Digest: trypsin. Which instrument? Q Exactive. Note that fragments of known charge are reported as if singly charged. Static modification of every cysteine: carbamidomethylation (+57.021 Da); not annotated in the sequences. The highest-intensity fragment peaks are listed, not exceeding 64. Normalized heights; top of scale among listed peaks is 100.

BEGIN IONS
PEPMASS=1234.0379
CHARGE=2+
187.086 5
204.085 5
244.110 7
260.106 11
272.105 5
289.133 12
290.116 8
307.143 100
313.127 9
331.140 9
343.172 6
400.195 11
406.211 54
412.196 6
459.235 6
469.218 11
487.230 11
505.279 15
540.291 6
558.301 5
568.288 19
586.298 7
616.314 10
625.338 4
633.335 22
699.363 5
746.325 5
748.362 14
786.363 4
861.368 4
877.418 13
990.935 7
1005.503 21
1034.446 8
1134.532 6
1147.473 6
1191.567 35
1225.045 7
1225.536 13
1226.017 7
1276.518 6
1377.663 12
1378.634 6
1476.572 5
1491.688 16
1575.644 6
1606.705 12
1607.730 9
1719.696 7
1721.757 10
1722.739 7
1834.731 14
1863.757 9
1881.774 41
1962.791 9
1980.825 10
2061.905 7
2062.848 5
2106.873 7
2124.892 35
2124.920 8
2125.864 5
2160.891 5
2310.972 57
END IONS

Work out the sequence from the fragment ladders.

The precursor ion at m/z 1234.0379 carries charge 2+, so its neutral mass is 2466.061 Da.

y ladder, starting at 19.018 for water plus a proton, read from the C-terminus:
y2 307.143: +288.125 = a gap (could be C(+57.02) + K, in either order)
y3 406.211: +99.068 = V
y4 505.279: +99.068 = V
y5 633.335: +128.056 = Q
y6 748.362: +115.027 = D
y7 877.418: +129.056 = E
y8 1005.503: +128.085 = K
y9 1134.532: +129.029 = E
y10 1191.567: +57.035 = G
y11 1377.663: +186.096 = W
y12 1491.688: +114.025 = N
y13 1606.705: +115.017 = D
y15 1881.774: +275.069 = a gap (could be C(+57.02) + D, in either order)
y16 1980.825: +99.051 = V
y18 2124.892: +144.067 = a gap (could be G + S, in either order)
y19 2310.972: +186.080 = W
MH+ - last y ion: 156.10 = a gap (could be R, or G + V, in either order)

b series, N-terminal end first, starting from the mass of a proton (1.007):
b ion 343.172: +342.165 = a gap (could be R + W, in either order)
b ion 400.195: +57.023 = G
b ion 487.230: +87.035 = S
b ion 586.298: +99.068 = V
b ion 746.325: +160.027 = C(+57.02)
b ion 861.368: +115.043 = D
b ion 1276.518: +415.150 = an unread stretch
b ion 1834.731: +558.213 = an unread stretch
b ion 1962.791: +128.060 = Q

Partial sequence: <156.10>WGSVCDDNWGEKEDQVV<288.125>.

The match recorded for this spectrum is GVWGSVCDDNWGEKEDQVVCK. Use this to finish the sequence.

GV accounts for the 156.10 gap (calc. 156.090).
C(cam)K accounts for the 288.125 gap (calc. 288.126).
The whole peptide comes to 2466.058 Da, against 2466.061 measured.

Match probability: 99%
Interpreted peaks: {"307.143": "y2", "2310.972": "y19", "406.211": "y3", "1881.774": "y15", "2124.892": "y18", "1191.567": "y10", "633.335": "y5", "1005.503": "y8", "568.288": "b6-H2O", "1491.688": "y12", "505.279": "y4", "748.362": "y6", "1834.731": "b16", "877.418": "y7", "1225.536": "precursor-NH3²⁺", "1377.663": "y11", "289.133": "y2-H2O", "1606.705": "y13", "260.106": "int. VC", "487.230": "b5", "469.218": "b5-H2O", "400.195": "b4", "1980.825": "y16", "616.314": "y5-NH3", "1721.757": "y14", "331.140": "int. WGS", "1962.791": "b17", "313.127": "int. WGS-H2O", "1863.757": "y15-H2O", "290.116": "y2-NH3", "1034.446": "y17²⁺", "1719.696": "b15", "244.110": "int. WG", "990.935": "y16²⁺", "1225.045": "precursor-H2O²⁺", "2106.873": "y18-H2O", "586.298": "b6", "343.172": "b3", "1276.518": "b11", "1147.473": "y19-NH3²⁺", "1134.532": "y9", "459.235": "a5", "2160.891": "b19", "558.301": "a6", "746.325": "b7", "861.368": "b8"}